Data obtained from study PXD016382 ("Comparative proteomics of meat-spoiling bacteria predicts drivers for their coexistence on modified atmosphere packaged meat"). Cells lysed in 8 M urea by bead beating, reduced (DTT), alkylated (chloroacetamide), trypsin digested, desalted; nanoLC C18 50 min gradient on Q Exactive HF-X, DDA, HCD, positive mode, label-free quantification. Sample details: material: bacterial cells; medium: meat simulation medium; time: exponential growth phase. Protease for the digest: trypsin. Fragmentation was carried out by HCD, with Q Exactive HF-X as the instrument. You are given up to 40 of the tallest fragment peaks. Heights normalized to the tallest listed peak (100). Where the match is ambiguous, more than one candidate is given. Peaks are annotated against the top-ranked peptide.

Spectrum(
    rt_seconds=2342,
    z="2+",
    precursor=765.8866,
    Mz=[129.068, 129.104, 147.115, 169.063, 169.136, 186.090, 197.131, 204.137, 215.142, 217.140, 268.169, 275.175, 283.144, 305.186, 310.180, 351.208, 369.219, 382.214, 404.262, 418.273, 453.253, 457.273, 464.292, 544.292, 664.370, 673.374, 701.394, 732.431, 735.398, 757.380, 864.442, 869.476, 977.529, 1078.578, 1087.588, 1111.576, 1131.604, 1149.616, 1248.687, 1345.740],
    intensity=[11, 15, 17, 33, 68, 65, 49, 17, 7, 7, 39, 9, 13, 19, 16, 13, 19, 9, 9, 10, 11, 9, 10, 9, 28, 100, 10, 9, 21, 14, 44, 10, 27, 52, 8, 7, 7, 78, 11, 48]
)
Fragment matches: 129.10 [y1-H2O], 147.12 [y1], 204.14 [y2], 305.19 [y3], 418.27 [y4], 757.38 [prec-NH3++], 869.48 [y7], 1111.58 [y9]
Call: ASNFNQHWQLTGK
Probability: 85%
Other candidates: none close
PTMs: none | Mass error: +13.8 ppm | Intensity explained: 11% | Bond coverage: 6 of 12 | Precursor neutral mass: 1529.759 Da
Probable second peptide in the scan: GQPVATIETTEGTVK (2+), giving 186.09 [b2], 283.14 [b3], 382.21 [b4], 453.25 [b5], 735.40 [y7], 864.44 [y8], 977.53 [y9], 1078.58 [y10], 1149.62 [y11], 1248.69 [y12], 1345.74 [y13]